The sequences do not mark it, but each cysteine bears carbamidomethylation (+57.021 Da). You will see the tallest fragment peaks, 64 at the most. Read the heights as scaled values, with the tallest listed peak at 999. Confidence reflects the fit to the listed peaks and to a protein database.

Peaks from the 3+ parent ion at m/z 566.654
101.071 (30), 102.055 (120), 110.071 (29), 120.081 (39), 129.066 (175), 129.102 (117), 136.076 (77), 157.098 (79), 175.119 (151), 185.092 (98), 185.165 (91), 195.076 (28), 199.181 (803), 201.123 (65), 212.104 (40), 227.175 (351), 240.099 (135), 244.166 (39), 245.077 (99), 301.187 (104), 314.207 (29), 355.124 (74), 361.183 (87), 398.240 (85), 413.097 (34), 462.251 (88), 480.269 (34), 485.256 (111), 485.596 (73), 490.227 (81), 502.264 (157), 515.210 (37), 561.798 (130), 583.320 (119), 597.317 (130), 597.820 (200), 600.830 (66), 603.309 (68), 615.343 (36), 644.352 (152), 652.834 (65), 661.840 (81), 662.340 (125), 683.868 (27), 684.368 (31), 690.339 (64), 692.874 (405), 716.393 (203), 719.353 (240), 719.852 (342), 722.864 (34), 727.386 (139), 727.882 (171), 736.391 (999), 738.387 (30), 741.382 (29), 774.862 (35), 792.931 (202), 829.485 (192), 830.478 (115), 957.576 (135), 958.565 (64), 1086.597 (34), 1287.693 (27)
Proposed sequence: LLSPSNEKLTISNGPK (confidence 0.99)
Mods: none | Explained intensity: 59% | Bonds covered: 13 of 15 | Source protein: Ubiquitin carboxyl-terminal hydrolase 10 (USP10, Q14694) | Position in protein: 545-560 | Observed mass: 1696.940 Da
Ions assigned:
102.055: E immonium
129.102: y1-18
157.098: int SP-28
185.092: int SP
199.181: a2
201.123: int LS
227.175: b2
244.166: y2
301.187: y3
314.207: b3
462.251: y13^3+
502.264: y5
600.830: y11^2+
615.343: y6
644.352: y12^2+
683.868: y13-18^2+
684.368: y13-17^2+
692.874: y13^2+
716.393: y7
727.386: y14-18^2+
727.882: b14^2+
736.391: y14^2+
741.382: b7
792.931: y15^2+
829.485: y8
957.576: y9
1086.597: y10
1287.693: y12
Probable co-eluting peptide: EQDEAYRLSLEADR/3 at m/z 565.60, with y1 175.119, y3 361.183, y4 490.227, y5 603.309, y6 690.339

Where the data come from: The sample comes from Homo sapiens. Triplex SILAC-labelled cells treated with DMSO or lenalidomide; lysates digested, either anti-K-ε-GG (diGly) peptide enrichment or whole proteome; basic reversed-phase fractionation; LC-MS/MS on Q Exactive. Sample details: extract: whole proteome; method: triplex SILAC (light/medium/heavy), basic reversed-phase fractionation, Q Exactive; silac mix: light DMSO, medium lenalidomide 1 uM, heavy lenalidomide 10 uM; fraction: 10. Proteins were cut into peptides with trypsin. For these spectra the fragmentation method was HCD.